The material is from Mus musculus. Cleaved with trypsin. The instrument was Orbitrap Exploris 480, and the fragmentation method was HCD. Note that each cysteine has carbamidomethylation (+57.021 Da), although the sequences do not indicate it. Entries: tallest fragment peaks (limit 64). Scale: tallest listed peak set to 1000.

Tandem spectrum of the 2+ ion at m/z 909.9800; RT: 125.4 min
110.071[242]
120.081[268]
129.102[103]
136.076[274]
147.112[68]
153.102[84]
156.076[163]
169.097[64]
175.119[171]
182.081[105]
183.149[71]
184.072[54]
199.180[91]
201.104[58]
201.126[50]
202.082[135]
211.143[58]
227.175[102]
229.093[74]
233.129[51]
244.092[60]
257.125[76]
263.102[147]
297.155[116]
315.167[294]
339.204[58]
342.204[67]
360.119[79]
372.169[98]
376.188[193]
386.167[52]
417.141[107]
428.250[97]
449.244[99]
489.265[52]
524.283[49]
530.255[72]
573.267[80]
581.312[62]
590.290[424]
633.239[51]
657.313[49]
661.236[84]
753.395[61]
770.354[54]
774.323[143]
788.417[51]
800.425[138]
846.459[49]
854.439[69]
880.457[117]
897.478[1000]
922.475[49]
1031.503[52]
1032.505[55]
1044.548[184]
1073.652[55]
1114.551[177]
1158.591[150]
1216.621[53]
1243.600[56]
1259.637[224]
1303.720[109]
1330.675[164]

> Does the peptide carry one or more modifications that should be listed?
No modifications to list.

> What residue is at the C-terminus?
R, arginine.

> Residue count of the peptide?
Its length is 17 residues.

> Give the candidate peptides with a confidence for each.
FDLLATNFPPLPGSSSR
Estimated probability: 0.90
Competing matches: nothing close

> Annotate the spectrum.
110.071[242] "unknown"
120.081[268] "F immonium"
129.102[103] "unknown"
136.076[274] "unknown"
147.112[68] "unknown"
153.102[84] "unknown"
156.076[163] "unknown"
169.097[64] "unknown"
175.119[171] "y1"
182.081[105] "unknown"
183.149[71] "PL-CO internal"
184.072[54] "unknown"
199.180[91] "LL-CO internal"
201.104[58] "unknown"
201.126[50] "unknown"
202.082[135] "unknown"
211.143[58] "PL internal"
227.175[102] "LL internal"
229.093[74] "unknown"
233.129[51] "unknown"
244.092[60] "unknown"
257.125[76] "unknown"
263.102[147] "b2"
297.155[116] "unknown"
315.167[294] "unknown"
339.204[58] "unknown"
342.204[67] "DLL internal"
360.119[79] "unknown"
372.169[98] "unknown"
376.188[193] "b3"
386.167[52] "unknown"
417.141[107] "unknown"
428.250[97] "unknown"
449.244[99] "y9 2+"
489.265[52] "b4"
524.283[49] "unknown"
530.255[72] "unknown"
573.267[80] "y6-NH3"
581.312[62] "unknown"
590.290[424] "y6"
633.239[51] "unknown"
657.313[49] "unknown"
661.236[84] "unknown"
753.395[61] "unknown"
770.354[54] "unknown"
774.323[143] "unknown"
788.417[51] "unknown"
800.425[138] "y8"
846.459[49] "unknown"
854.439[69] "unknown"
880.457[117] "y9-NH3"
897.478[1000] "y9"
922.475[49] "b8"
1031.503[52] "unknown"
1032.505[55] "unknown"
1044.548[184] "y10"
1073.652[55] "unknown"
1114.551[177] "unknown"
1158.591[150] "y11"
1216.621[53] "unknown"
1243.600[56] "unknown"
1259.637[224] "y12"
1303.720[109] "unknown"
1330.675[164] "y13"